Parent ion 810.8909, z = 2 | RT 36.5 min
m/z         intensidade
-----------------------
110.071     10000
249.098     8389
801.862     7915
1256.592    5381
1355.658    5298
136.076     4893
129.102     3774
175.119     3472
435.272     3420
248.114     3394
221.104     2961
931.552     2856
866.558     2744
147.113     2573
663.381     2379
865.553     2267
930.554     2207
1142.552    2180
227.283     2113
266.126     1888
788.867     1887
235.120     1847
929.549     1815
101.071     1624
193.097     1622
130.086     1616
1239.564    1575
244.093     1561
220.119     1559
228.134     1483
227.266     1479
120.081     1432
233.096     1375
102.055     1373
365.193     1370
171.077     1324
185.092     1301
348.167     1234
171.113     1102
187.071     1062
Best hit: QHVNSNYDIDLFR - firm
Calculated mass: 1619.7692 Da
Error: -1.2 ppm
Share of listed intensity explained: 53%
Cleavages seen: 6 of 12
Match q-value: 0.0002
Residues the ladder does not order: Q1-H2, S5-D8, I9-D10, L11-F12
What each peak is: a1 101.071; immonium H 110.071; immonium F 120.081; immonium Y 136.076; y1 175.119; b2-18 248.114; b2-17 249.098; b2 266.126; b3-17 348.167; b3 365.193; y3 435.272; y5 663.381; y9 1142.552; y10-17 1239.564; y10 1256.592; y11 1355.658

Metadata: Protease: trypsin. Ion dissociation was performed by HCD.